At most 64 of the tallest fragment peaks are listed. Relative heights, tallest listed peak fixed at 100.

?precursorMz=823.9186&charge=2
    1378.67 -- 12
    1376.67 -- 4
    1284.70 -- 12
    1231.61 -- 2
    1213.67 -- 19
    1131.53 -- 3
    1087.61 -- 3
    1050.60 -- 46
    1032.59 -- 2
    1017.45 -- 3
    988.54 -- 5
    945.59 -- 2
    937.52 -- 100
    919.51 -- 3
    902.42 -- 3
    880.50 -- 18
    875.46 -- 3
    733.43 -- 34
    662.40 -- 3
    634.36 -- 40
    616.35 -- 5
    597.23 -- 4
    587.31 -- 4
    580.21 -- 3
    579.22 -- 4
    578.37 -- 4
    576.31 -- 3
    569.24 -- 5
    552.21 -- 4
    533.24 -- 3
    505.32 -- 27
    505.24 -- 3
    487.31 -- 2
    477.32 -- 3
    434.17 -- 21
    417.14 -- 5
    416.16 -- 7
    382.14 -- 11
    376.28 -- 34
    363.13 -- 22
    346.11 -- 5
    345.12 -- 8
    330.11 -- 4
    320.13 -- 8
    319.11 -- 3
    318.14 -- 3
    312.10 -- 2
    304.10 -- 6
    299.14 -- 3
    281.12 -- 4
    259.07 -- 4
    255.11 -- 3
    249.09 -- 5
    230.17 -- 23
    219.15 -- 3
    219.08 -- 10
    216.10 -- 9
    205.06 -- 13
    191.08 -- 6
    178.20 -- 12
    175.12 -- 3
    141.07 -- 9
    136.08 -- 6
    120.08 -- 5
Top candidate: NTM(ox)AYIGFVEEK(tmt) - near certain, 99%
Theoretical neutral mass: 1645.8224 Da
Precursor mass error: +0.1 ppm
Bonds covered: 10 of 11
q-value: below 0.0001
Protein's organism: Mus musculus
Observed mass: 1645.823 Da
Order not shown by the fragments: N1-T2
What each peak is: imm(F) (120.08); imm(Y) (136.08); M(ox)A-28 internal (191.08); b2 (216.10); M(ox)A internal (219.08); cleaved tag (230.17); TM(ox) internal (249.09); b3-64 (299.14); TM(ox)A internal (320.13); b3-18 (345.12); b3-17 (346.11); b3 (363.13); y1 (376.28); M(ox)AY internal (382.14); b4-18 (416.16); b4-17 (417.14); b4 (434.17); y2-18 (487.31); y2 (505.32); b5-64 (533.24); a5 (569.24); b5-18 (579.22); b5-17 (580.21); b5 (597.23); y3-18 (616.35); y3 (634.36); y4 (733.43); y5 (880.50); y6-18 (919.51); y6 (937.52); y7-18 (1032.59); y7 (1050.60); y8 (1213.67); y9 (1284.70)

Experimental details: The material is from Mus musculus. Sample details: run type: fraction series; material: liver; genotype: Hlcs floxed; time: 24 h fasted; tmt mix: eGFP-injected control and iCre-injected Hlcs liver knockout; fraction: 20. Proteolysis: trypsin. Instrument: Orbitrap Fusion Lumos (fragmentation by HCD).